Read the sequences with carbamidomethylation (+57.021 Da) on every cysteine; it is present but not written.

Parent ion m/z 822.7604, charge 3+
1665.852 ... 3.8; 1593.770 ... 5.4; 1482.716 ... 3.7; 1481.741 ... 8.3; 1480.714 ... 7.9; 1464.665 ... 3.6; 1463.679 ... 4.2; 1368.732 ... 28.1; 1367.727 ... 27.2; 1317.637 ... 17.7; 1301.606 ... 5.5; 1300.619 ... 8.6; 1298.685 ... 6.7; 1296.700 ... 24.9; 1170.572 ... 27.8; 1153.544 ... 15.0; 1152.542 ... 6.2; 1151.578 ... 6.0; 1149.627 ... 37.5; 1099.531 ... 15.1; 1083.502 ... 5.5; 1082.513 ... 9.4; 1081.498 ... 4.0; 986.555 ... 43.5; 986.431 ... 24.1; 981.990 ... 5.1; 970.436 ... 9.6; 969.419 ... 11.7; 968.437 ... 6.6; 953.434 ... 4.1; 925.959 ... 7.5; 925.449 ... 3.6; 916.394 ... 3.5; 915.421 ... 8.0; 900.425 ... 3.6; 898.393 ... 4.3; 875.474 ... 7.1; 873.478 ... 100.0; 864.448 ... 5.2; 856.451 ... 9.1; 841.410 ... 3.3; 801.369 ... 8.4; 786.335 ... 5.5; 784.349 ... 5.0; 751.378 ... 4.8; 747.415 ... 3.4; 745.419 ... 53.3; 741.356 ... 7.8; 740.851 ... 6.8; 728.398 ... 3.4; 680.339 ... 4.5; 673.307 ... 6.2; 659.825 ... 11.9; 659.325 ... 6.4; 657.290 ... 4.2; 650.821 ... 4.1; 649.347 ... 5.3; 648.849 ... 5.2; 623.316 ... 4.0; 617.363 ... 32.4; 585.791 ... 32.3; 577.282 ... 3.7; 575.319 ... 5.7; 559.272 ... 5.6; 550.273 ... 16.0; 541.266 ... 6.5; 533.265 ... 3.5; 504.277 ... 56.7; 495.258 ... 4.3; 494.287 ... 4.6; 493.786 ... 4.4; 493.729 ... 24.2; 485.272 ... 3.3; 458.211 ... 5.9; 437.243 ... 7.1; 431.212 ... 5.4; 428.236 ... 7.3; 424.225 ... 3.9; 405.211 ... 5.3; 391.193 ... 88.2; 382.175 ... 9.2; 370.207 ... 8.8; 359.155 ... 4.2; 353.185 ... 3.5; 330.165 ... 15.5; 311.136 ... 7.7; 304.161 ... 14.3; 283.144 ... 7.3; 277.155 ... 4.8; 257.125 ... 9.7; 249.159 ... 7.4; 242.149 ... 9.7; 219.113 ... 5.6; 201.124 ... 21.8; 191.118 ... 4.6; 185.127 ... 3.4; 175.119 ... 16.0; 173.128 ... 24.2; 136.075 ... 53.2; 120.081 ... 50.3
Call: SLETQNQNAIAFYIQQLISER 0.99
Chemical formula: C108H172N30O36
Error: +1.7 ppm
Source protein: Pre-mRNA-splicing factor cwf18 (cwf18, Q9UU80)
Stretches of unproven order: S1-L2, A9-I10
Fragment annotation: imm(F) = 120.081 | imm(Y) = 136.075 | a2 = 173.128 | y1 = 175.119 | internal AI = 185.127 | internal AF-CO = 191.118 | b2 = 201.124 | internal AF = 219.113 | internal IQ = 242.149 | internal YI-CO = 249.159 | internal QQ = 257.125 | internal YI = 277.155 | internal FY-CO = 283.144 | y2 = 304.161 | internal FY = 311.136 | b3 = 330.165 | internal ETQ = 359.155 | internal IQQ = 370.207 | internal AFY = 382.175 | y3 = 391.193 | internal YIQ = 405.211 | internal FYI = 424.225 | y7-H2O++ = 428.236 | b4 = 431.212 | y7++ = 437.243 | y8-NH3++ = 485.272 | y8++ = 493.786 | y8++ M+1 = 494.287 | internal IAFY = 495.258 | y4 = 504.277 | b5-H2O = 541.266 | b5 = 559.272 | y9++ = 575.319 | y5 = 617.363 | y10++ = 648.849 | y10++ M+1 = 649.347 | b6 = 673.307 | y6-NH3 = 728.398 | y6 = 745.419 | b7-NH3 = 784.349 | b7 = 801.369 | y7-NH3 = 856.451 | y7 = 873.478 | b8-NH3 = 898.393 | b8 = 915.421 | b9-H2O = 968.437 | b9-NH3 = 969.419 | y8 = 986.555 | b10-NH3 = 1082.513 | b10 = 1099.531 | y9 = 1149.627 | b11-NH3 = 1153.544 | b11 = 1170.572 | y10 = 1296.700 | b12-NH3 = 1300.619 | b12 = 1317.637 | y11 = 1367.727 | y11 M+1 = 1368.732 | b13-NH3 = 1463.679 | b13 = 1480.714 | b14 = 1593.770

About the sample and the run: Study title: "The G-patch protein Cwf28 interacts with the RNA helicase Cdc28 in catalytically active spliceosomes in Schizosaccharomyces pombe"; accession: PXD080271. Sample: Schizosaccharomyces pombe. Recorded for this sample: strain: h- cwf28-TAP::KanMX4; genotype: Cwf28 C-terminally TAP-tagged; material: tandem affinity purification eluate from cells; treatment: bait: Cwf28-TAP; medium: YE + 5S, 32 °C; extract: tandem affinity purification, tryptic digest. Digestion of the proteins employed trypsin. Note that the data were acquired on LTQ Orbitrap Elite with HCD fragmentation.